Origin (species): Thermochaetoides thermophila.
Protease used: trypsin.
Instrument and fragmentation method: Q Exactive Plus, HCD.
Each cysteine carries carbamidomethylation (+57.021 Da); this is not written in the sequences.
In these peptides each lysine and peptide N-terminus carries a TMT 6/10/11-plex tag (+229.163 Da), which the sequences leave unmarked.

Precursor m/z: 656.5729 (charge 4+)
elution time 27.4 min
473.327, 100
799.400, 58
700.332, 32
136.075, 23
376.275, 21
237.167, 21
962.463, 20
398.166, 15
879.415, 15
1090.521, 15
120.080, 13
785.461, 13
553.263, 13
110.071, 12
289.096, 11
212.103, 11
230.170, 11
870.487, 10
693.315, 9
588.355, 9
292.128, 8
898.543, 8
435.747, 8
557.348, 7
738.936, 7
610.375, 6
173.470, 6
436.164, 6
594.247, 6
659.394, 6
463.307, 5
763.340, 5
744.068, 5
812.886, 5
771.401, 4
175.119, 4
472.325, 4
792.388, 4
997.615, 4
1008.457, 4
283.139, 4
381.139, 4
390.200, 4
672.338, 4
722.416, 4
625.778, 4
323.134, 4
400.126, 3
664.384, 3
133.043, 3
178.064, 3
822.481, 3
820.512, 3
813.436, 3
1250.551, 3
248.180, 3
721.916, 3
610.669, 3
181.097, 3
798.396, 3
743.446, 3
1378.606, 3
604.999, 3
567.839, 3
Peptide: CYFVYQCQFVEPNADPK
Chance of being right: 99%
Elemental formula: C114[13C]8H177N25[15N]2O33S2
Precursor mass error: -1.1 ppm
Protein match: NAD-specific glutamate dehydrogenase (CTHT_0027020, G0S6V6)
Location: 252-268
Protein's organism: Chaetomium thermophilum
Neutral mass: 2622.262 Da
Residues the ladder does not order: F9-E11, P12-N13
Fragment matches: 473.327 is y2; 799.400 is b4; 700.332 is b3; 136.075 is immonium Y; 376.275 is y1; 237.167 is y2(2+); 962.463 is b5; 398.166 is int PNAD; 1090.521 is b6; 120.080 is immonium F; 553.263 is b2; 289.096 is int QC; 212.103 is int PN; 230.170 is cleaved tag; 870.487 is y6; 588.355 is y3; 292.128 is int YQ; 435.747 is y6(2+); 436.164 is int CQF; 659.394 is y4; 771.401 is a4; 283.139 is int PNA; 390.200 is b1; 672.338 is a3; 133.043 is immonium C(cam); 1250.551 is b7; 1378.606 is b8